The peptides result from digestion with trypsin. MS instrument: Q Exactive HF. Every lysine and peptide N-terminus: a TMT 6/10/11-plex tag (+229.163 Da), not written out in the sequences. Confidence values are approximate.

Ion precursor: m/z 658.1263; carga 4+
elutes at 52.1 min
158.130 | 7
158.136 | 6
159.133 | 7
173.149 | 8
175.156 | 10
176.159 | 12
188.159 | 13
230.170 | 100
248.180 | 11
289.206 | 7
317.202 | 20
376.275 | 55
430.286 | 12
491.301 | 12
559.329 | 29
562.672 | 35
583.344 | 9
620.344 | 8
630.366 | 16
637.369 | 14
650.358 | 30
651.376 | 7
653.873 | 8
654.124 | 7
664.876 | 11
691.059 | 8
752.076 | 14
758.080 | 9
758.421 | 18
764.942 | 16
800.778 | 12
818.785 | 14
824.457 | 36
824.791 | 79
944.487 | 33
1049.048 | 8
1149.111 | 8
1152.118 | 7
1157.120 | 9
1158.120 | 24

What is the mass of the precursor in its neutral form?
2628.476 Da, the result of (m/z minus 1.00728) times 4.

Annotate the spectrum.
376.275 is y1 | 491.301 is y2 | 620.344 is y3 | 583.344 is y6^2+ | 664.876 is y7^2+ | 562.672 is y8^3+ | 691.059 is y12^3+ | 317.202 is b1 | 430.286 is b2 | 559.329 is b3 | 630.366 is b4 | 758.421 is b5 | 944.487 is b7 | 651.376 is b8^2+ | 752.076 is b14^3+ | 289.206 is a1 | 653.873 is prec-NH3^4+ | 230.170 is tag ion | 654.124 is prec-NH3^4+ isotope

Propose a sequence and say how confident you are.
SLEAQADKYSTKEDK
Confidence: confident

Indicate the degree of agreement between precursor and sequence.
Compared with the calculated m/z (658.1268), the error amounts to -0.8 ppm.